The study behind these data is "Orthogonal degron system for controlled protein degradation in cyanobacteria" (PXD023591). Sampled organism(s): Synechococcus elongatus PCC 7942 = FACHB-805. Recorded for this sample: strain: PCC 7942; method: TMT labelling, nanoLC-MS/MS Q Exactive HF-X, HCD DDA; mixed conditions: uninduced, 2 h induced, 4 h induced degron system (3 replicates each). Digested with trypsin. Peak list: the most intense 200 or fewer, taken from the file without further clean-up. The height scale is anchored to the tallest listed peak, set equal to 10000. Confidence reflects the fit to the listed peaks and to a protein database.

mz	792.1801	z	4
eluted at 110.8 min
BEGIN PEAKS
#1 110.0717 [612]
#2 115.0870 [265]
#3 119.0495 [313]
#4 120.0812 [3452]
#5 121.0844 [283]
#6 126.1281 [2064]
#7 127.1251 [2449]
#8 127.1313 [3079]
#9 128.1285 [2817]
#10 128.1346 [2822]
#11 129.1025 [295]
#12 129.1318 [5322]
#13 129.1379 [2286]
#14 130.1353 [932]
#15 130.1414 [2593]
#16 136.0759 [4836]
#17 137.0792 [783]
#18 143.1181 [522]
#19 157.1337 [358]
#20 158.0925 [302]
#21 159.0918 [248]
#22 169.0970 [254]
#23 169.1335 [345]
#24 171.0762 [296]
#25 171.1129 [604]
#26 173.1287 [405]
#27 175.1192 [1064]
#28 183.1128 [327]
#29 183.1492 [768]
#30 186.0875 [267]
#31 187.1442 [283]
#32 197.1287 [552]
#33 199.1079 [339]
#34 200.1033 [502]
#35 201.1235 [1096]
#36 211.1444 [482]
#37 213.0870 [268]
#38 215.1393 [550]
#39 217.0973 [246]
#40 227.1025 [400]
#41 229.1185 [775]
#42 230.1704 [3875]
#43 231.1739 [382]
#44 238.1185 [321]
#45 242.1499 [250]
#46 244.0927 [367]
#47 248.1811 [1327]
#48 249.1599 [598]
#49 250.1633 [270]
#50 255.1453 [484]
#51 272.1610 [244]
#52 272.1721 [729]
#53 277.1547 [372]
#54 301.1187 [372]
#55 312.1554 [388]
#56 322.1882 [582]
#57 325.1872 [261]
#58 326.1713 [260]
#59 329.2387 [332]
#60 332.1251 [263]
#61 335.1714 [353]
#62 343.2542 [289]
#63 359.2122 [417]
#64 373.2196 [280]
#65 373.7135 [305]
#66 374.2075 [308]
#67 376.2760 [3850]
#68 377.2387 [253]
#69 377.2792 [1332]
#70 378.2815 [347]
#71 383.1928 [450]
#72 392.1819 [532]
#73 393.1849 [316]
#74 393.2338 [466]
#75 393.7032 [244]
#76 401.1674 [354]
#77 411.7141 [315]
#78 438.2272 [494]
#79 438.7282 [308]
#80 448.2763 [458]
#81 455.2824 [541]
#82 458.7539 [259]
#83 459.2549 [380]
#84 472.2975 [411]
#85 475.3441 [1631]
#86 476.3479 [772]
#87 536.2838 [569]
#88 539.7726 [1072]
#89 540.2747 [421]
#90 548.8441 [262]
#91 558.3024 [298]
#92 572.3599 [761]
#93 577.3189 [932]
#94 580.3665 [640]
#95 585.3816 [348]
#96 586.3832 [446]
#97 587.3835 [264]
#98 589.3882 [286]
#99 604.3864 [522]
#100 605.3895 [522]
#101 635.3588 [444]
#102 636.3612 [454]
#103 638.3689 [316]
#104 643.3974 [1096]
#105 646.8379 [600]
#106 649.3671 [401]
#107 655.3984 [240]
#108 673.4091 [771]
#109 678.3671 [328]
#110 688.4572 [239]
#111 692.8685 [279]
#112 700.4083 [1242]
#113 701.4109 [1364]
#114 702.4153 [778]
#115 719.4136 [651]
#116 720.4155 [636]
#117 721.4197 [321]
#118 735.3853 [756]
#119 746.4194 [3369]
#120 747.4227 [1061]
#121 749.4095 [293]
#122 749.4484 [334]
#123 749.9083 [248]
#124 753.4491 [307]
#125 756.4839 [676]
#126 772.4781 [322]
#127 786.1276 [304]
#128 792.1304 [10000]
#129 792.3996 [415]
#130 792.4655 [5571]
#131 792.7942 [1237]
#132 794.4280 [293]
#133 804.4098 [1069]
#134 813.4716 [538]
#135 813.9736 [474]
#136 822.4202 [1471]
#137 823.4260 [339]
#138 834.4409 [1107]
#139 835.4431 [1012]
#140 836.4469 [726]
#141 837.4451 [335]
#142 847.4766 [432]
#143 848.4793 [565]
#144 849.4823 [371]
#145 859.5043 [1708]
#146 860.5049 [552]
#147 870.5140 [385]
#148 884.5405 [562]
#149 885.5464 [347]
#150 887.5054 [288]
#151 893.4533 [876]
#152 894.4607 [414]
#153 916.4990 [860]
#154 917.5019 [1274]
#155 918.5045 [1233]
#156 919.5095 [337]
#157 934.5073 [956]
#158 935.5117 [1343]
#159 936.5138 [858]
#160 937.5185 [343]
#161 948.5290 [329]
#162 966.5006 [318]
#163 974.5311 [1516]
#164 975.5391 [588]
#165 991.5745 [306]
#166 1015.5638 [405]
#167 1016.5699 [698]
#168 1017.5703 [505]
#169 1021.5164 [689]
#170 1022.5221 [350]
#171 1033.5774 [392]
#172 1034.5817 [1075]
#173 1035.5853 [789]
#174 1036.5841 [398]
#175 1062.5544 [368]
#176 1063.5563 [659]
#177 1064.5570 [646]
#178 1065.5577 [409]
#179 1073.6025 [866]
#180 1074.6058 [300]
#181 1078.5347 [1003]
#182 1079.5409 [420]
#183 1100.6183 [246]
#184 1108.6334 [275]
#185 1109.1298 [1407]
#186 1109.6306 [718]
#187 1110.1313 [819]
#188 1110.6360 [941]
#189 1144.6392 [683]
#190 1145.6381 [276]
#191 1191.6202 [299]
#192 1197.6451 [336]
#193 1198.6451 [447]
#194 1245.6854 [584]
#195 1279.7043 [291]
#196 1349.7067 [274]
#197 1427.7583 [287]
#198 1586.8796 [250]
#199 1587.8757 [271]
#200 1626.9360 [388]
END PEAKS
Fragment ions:
ion	m/z
tag reporter	129.1318
imm. Y	136.0759
intact tag	230.1704
imm. F	120.0812
y6	746.4194
tag reporter	127.1313
tag reporter	128.1346
tag reporter	128.1285
tag reporter	130.1414
tag reporter	127.1251
tag reporter	129.1379
tag reporter	126.1281
y7	859.5043
y8	974.5311
b6	822.4202
b6-18	804.4098
y1	175.1192
y6 isotope	747.4227
b9	1078.5347
tag reporter	130.1353
b3	577.3189
b7	893.4533
y9	1073.6025
imm. Y isotope	137.0792
b5	735.3853
y2	272.1721
b8	1021.5164
y10	1144.6392
y8 isotope	975.5391
y11	1245.6854
y4	536.2838
y7 isotope	860.5049
y2-17	255.1453
b2	448.2763
b9 isotope	1079.5409
b7 isotope	894.4607
y5	649.3671
intact tag isotope	231.1739
b8 isotope	1022.5221
b6 isotope	823.4260
b4	678.3671
internal-PLY	374.2075
y6^2+	373.7135
y1-17	158.0925
y9 isotope	1074.6058
b10	1191.6202
a6	794.4280
imm. F isotope	121.0844
y3	373.2196
y10 isotope	1145.6381
y14 isotope	1587.8757
y5^2+	325.1872
internal-DLP	326.1713
b1	377.2387
y14	1586.8796
internal-GLT	272.1610
Call: (+229.16)-FAETGSAQGLTSTVLDLTAVDLPLYTPR
Match probability: 0.99
Elemental formula: C139[13C]4H230N33[15N]O46 | Precursor error: +3.3 ppm | Intensity explained: 41% | Bond coverage: 22 of 27 | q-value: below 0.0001 | From protein: NADPH-dependent FMN reductase-like domain-containing protein (Synpcc7942_1375, Q31NG4) | Position in protein: 22-49 | Order taken from the database: T11-V14, L15-L17